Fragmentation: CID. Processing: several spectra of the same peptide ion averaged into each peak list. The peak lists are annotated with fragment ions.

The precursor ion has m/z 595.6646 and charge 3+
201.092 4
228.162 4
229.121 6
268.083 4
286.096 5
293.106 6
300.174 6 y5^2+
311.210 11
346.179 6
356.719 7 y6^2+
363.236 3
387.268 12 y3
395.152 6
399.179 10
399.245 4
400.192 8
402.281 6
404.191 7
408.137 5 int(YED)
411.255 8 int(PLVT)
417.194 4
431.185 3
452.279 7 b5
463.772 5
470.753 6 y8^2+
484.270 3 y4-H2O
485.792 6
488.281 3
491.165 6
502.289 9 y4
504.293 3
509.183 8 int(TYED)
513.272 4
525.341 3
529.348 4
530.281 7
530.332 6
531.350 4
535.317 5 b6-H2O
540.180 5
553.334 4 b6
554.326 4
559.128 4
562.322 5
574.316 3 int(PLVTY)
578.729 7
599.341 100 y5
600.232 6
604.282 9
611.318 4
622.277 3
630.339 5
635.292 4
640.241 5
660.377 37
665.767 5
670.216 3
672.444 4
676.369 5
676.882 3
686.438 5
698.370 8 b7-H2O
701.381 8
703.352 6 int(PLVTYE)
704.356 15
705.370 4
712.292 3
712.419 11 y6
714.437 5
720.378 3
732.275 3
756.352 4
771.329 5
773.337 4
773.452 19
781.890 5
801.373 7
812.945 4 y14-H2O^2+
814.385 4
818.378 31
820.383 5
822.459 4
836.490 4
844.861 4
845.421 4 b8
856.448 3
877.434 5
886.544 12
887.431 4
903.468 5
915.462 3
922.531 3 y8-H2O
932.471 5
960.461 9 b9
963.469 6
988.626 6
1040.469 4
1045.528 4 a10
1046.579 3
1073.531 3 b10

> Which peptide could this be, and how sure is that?
AAPLVTYEDILPDVLR [very high]

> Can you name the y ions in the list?
y3, y4, y5, y6 and y8.

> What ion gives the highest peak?
m/z 599.341 is labelled y5, which refers to the last 5 residues (PDVLR), charge 1+.

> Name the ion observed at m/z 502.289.
m/z 502.289, ion y4, the last 4 residues (DVLR), charge 1+.

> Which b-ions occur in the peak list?
b5, b6, b8, b9 and b10.